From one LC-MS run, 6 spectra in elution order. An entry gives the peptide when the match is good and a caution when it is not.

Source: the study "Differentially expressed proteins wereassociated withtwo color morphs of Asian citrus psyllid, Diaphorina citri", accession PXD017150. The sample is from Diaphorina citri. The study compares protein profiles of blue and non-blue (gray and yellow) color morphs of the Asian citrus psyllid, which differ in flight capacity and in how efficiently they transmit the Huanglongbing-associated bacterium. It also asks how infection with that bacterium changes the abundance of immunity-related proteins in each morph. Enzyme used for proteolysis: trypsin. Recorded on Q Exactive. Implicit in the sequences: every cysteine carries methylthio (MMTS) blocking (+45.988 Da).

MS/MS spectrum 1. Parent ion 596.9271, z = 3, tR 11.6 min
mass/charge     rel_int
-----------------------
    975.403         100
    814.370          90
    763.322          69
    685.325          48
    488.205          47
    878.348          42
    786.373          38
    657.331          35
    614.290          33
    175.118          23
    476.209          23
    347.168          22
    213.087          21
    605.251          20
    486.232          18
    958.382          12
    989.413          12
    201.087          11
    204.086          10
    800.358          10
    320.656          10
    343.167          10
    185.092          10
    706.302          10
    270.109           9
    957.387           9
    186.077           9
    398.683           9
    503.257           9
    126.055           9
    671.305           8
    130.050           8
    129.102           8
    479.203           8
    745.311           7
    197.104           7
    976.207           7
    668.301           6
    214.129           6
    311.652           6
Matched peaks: y1 +R (175.118), y3 +GD (347.168), y4 +E (476.209), y5 +E (605.251), y6 +T (706.302), y7 +G (763.322), y8 +D (878.348), y9 +P (975.403), y9++ (488.205), b2 +GR (214.129), b4 +E[Methyl]E (486.232), b5 +Q (614.290), b6 +A (685.325), b6++ (343.167), b7 +E (814.370), y7-H2O (745.311), y9-H2O (957.387), y9-NH3 (958.382), y9-H2O++ (479.203), b2-NH3 (197.104), b6-NH3 (668.301), b7-H2O++ (398.683), a6 (657.331), a7 (786.373), internal PD-CO (185.092), internal AE (201.087), internal PD (213.087), internal PDG (270.109)
Best hit: GRE[Methyl]EQAEPDGTEEGDR (more likely than not, 65%); GREE[Methyl]QAEPDGTEEGDR (less likely, 20%)
These differ only in where the modification sits.
Precursor neutral mass: 1787.759 Da

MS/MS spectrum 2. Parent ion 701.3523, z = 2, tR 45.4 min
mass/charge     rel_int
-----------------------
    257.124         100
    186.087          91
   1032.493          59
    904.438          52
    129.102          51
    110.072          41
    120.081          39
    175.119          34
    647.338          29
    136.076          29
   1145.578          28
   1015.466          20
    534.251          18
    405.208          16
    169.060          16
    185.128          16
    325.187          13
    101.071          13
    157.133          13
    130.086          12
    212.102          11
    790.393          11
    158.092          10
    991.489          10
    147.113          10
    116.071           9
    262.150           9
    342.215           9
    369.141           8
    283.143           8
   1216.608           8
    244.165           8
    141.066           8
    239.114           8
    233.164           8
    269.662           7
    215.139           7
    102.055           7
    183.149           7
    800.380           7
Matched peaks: y1 +R (175.119), y2 +S (262.150), y3 +E[Methyl] (405.208), y4 +E (534.251), y5 +L (647.338), y6 +E[Methyl] (790.393), y7 +N (904.438), y8 +Q (1032.493), y9 +L (1145.578), y10 +A (1216.608), b2 +AN (186.087), b3 +A (257.124), y8-NH3 (1015.466), b2-NH3 (169.060), b3-H2O (239.114), a2 (158.092), internal AL-CO (157.133), internal AL (185.128), Q immonium (101.071), E immonium (102.055)
Best hit: ANALQNE[Methyl]LEE[Methyl]SR (highly likely, 85%)
Error: +0.3 ppm
Precursor neutral mass: 1400.690 Da

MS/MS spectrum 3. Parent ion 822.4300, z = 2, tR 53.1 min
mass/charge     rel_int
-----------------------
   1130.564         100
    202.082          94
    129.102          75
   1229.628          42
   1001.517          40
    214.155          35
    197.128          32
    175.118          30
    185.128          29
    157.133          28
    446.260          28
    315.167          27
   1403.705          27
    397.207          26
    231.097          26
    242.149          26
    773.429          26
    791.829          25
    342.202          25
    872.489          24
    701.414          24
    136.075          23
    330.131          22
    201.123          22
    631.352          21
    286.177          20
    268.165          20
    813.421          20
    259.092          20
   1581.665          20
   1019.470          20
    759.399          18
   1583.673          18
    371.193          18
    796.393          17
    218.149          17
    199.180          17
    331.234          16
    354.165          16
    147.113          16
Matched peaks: none made
Best hit: no confident match
Precursor neutral mass: 1642.845 Da

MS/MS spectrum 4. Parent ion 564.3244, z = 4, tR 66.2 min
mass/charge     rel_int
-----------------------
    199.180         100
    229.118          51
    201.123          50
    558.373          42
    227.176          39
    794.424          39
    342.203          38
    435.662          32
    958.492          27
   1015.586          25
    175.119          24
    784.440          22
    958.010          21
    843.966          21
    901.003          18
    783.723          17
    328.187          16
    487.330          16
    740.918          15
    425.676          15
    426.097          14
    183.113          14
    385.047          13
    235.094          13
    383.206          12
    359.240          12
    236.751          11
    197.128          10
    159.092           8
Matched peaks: y4 (487.330), y5 +A (558.373), y9 (1015.586), y14++ (794.424), y15++ +V (843.966), y17++ +DL (958.010), b2 +IL (227.176), a2 (199.180), internal ID-CO (201.123), internal ID (229.118), internal DLV (328.187), internal LID (342.203)
Best hit: ILIDLVN[Deamidated]DDKVQDTLAALRK (highly likely, 85%)
Error: +4.6 ppm
Precursor neutral mass: 2253.268 Da

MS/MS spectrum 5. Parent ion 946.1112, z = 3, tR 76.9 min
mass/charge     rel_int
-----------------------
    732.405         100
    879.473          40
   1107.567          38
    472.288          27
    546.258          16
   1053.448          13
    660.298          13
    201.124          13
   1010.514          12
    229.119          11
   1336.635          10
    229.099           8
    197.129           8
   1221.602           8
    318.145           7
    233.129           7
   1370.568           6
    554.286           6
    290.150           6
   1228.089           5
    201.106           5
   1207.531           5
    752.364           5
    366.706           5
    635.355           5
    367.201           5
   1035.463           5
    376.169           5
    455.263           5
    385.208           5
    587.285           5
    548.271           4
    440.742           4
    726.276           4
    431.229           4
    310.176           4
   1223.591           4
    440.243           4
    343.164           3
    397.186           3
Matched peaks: y4 (472.288), y5 +Y (635.355), y6 +P (732.405), y6++ (366.706), y7 +F (879.473), y7++ (440.243), y8 +M (1010.514), y9 +P (1107.567), y9++ (554.286), y10 +N (1221.602), y11 +D (1336.635), b2 +EV (229.119), b4 +VG (385.208), b5 +Y (548.271), b7 +GF (752.364), y4-NH3 (455.263), b3-H2O (310.176), b4-H2O (367.201), b6-H2O (587.285), a2 (201.124), internal PM-CO (201.106), internal PM (229.099), internal IDN (343.164), internal PMF (376.169), y7++ isotope (440.742)
Best hit: EVVGYGFNGEP[Oxidation]GYIDNPMFPYPSIR isolated at M+2 (almost certain, 99%)
Precursor neutral mass: 2835.312 Da (M+2 peak)

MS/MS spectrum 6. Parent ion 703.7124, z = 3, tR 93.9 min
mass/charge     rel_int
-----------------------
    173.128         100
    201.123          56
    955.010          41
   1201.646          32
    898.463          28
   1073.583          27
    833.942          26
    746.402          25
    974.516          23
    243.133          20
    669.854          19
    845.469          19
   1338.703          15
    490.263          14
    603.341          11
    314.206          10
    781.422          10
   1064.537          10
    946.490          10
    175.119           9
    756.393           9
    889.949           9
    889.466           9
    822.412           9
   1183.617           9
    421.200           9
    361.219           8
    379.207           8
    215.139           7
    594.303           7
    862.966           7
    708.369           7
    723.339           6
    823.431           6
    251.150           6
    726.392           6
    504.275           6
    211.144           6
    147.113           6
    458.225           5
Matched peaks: y1 +R (175.119), y3 +SV (361.219), y4 +E (490.263), y5 +L (603.341), y6 +E[Methyl] (746.402), y7 +V (845.469), y8 +E (974.516), y9 +V (1073.583), y10 +Q (1201.646), y11 +H (1338.703), y11++ (669.854), y12++ +L (726.392), y14++ +SQ (833.942), y15++ +E (898.463), y16++ +L (955.010), b2 +SL (201.123), b3 +L (314.206), y13-H2O++ (781.422), y15-H2O++ (889.466), y15-NH3++ (889.949), y16-NH3++ (946.490), a2 (173.128), internal LE-CO (215.139), internal LE (243.133), internal LH (251.150), internal QLH (379.207), internal LESQ (458.225)
Best hit: SLLESQLHQVEVE[Methyl]LESVR (highly likely, 85%)
Error: +1.9 ppm
Precursor neutral mass: 2108.115 Da